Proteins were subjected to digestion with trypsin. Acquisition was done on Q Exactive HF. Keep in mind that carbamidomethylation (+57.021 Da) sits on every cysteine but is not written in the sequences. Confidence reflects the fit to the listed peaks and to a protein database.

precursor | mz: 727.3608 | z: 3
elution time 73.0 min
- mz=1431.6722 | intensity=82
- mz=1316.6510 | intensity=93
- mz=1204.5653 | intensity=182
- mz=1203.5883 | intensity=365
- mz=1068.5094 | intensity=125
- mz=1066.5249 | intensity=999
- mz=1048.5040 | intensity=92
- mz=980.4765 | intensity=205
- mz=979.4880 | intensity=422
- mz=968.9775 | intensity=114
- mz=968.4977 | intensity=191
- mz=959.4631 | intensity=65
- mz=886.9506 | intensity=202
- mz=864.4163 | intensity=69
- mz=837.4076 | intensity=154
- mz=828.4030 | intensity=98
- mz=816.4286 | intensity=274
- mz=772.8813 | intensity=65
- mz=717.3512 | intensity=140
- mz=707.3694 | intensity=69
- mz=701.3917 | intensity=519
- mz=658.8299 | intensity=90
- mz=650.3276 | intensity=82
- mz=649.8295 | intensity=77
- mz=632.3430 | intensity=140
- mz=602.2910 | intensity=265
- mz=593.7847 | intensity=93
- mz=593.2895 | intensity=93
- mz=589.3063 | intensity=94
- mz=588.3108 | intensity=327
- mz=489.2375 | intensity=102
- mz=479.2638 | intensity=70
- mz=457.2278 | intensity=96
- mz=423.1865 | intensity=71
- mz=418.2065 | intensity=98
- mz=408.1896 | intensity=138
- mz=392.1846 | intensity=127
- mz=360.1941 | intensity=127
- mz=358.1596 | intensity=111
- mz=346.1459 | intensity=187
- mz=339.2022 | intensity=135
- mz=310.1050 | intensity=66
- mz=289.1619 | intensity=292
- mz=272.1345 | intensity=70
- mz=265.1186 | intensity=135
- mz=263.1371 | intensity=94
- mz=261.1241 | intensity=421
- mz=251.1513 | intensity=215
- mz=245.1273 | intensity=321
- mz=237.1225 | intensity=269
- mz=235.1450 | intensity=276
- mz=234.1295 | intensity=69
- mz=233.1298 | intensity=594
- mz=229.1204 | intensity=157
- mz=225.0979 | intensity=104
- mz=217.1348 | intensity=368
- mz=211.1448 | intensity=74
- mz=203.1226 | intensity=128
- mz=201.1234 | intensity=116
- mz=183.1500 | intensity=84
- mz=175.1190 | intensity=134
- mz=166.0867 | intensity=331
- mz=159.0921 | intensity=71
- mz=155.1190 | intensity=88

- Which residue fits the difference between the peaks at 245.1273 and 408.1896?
  The gap amounts to 163.0623; the matching residue is tyrosine (Y) at residue mass 163.0633.

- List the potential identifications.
  FPYVELDLHSYDLGIENR (99%)

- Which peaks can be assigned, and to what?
  175.1190 -> y1, 201.1234 -> internal VE-CO, 217.1348 -> a2, 225.0979 -> internal HS, 229.1204 -> internal VE, 233.1298 -> internal PY-CO, 235.1450 -> internal YV-CO, 245.1273 -> b2, 251.1513 -> internal LH, 261.1241 -> internal PY, 263.1371 -> internal YV, 272.1345 -> y2-NH3, 289.1619 -> y2, 358.1596 -> internal ELD, 360.1941 -> internal PYV, 392.1846 -> internal YVE, 408.1896 -> b3, 418.2065 -> y3, 457.2278 -> internal VELD, 479.2638 -> internal LDLH, 489.2375 -> internal PYVE, 588.3108 -> y5, 593.2895 -> y10-H2O^2, 593.7847 -> y10-NH3^2, 602.2910 -> y10^2, 649.8295 -> y11-H2O^2, 650.3276 -> y11-NH3^2, 658.8299 -> y11^2, 701.3917 -> y6, 772.8813 -> y13^2, 816.4286 -> y7, 828.4030 -> y14-H2O^2, 837.4076 -> y14^2, 864.4163 -> b7, 886.9506 -> y15^2, 959.4631 -> y16-H2O^2, 979.4880 -> y8, 1048.5040 -> y9-H2O, 1066.5249 -> y9, 1203.5883 -> y10, 1316.6510 -> y11, 1431.6722 -> y12

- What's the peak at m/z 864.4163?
  That peak, m/z 864.4163, is b7: the first 7 residues (FPYVELD), charge 1+.

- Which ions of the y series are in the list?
  y1, y2, y3, y5, y6, y7, y8, y9, y10, y11, y12, y13, y14 and y15.

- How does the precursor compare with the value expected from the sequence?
  m/z (calc) = 727.3601; error = +0.9 ppm.